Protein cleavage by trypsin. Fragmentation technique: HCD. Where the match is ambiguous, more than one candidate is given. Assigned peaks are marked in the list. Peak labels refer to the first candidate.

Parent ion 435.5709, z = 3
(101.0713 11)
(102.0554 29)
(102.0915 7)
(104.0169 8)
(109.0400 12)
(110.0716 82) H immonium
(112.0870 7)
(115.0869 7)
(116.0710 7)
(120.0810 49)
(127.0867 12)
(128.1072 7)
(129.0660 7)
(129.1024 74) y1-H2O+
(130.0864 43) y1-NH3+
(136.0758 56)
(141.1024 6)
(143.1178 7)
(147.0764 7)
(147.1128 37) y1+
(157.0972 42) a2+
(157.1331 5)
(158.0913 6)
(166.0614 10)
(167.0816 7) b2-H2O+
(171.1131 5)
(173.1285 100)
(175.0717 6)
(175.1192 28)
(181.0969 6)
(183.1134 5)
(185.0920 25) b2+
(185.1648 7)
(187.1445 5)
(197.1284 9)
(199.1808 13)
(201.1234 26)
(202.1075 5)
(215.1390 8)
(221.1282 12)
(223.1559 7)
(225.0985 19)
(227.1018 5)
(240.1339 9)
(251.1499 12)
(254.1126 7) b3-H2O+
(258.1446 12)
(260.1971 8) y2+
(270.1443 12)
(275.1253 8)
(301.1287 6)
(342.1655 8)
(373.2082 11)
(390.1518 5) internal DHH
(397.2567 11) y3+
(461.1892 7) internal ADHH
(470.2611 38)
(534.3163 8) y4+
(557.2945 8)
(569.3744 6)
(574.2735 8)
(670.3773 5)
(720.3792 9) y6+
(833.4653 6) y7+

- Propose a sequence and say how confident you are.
  SPSSLLADHHIK
Reliability: confident
Next best: n/a